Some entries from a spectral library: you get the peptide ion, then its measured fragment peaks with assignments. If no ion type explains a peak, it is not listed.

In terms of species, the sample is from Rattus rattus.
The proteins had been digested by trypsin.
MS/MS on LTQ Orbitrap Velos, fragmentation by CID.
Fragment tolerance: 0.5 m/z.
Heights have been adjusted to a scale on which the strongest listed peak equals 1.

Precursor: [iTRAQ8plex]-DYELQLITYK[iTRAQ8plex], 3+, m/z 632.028
358.4|0.033 "y_3(2+)"
413.4|0.083 "b_4(2+)"
420.4|0.050 "b_1"
451.4|0.731 "y_1"
452.4|0.066 "y_1+i"
462.5|0.037 "y_5-H2O(2+)"
477.4|0.143 "b_5(2+)"
533.9|0.766 "b_6(2+)"
590.5|0.379 "b_7(2+)"
596.4|0.038 "y_2-H2O"
641.1|0.334 "b_8(2+)"
697.6|0.031 "y_3-H2O"
698.6|0.018 "y_3-H2O+i"
712.5|0.227 "b_3"
713.7|0.380 "b_9-H2O(2+)"
715.5|1.000 "y_3"
716.5|0.198 "y_3+i"
810.6|0.055 "y_4-H2O"
825.5|0.091 "b_4"
826.6|0.017 "b_4+i"
828.6|0.227 "y_4"
829.7|0.063 "y_4+i"
923.7|0.025 "y_5-H2O"
941.8|0.042 "y_5"
942.8|0.017 "y_5+i"
953.6|0.477 "b_5"
954.6|0.131 "b_5+i"
1066.7|0.370 "b_6"
1067.7|0.146 "b_6+i"
1179.7|0.062 "b_7"
1180.8|0.029 "b_7+i"
Confidence in the match: 99%